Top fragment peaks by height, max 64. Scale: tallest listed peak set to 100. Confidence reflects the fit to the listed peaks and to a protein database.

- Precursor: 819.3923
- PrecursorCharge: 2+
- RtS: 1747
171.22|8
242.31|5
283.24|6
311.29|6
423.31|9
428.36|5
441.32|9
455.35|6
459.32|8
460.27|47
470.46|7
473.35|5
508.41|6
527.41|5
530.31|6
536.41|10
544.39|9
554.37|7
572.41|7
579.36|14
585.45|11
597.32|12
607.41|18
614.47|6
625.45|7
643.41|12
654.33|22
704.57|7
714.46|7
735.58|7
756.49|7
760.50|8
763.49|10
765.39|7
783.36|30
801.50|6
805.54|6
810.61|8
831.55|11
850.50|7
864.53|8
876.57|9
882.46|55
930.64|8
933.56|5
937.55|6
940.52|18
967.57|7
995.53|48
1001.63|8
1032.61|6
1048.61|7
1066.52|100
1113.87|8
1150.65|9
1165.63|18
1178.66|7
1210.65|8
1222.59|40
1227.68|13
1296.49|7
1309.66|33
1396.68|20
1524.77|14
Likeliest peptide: IGASSGVAIVEGHPGDGD
Chance of being right: 99%
Modified residues: none; Molecular formula: C68H108N20O27; Matched intensity: 68%; Bond coverage: 13 of 17; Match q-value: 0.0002; Stretches of unproven order: P14-D18
Peak labels: 171.22 [b2], 242.31 [b3], 311.29 [b4-H2O], 455.35 [b6-H2O], 460.27 [y5], 473.35 [b6], 544.39 [a7], 554.37 [b7-H2O], 572.41 [b7], 579.36 [y6-H2O], 597.32 [y6], 625.45 [b8-H2O], 643.41 [b8], 654.33 [y7], 756.49 [b9], 765.39 [y8-H2O], 783.36 [y8], 810.61 [prec-H2O^2+], 864.53 [y9-H2O], 882.46 [y9], 967.57 [b11-NH3], 995.53 [y10], 1048.61 [y11-H2O], 1066.52 [y11], 1150.65 [a13], 1165.63 [y12], 1178.66 [b13], 1222.59 [y13], 1309.66 [y14], 1396.68 [y15], 1524.77 [y17]

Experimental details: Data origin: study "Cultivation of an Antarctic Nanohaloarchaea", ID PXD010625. Sample details: run type: fraction series; organism: Candidatus Nanohaloarchaeum antarcticus with Halorubrum lacusprofundi (enrichment co-culture); material: cells (whole cell protein extract); extract: SDS-PAGE gel slice, in-gel trypsin digest; fraction: gel slice below 52 kDa. The sample was digested using trypsin. The data come from Orbitrap Fusion Lumos. Fragment tolerance: 0.5 m/z.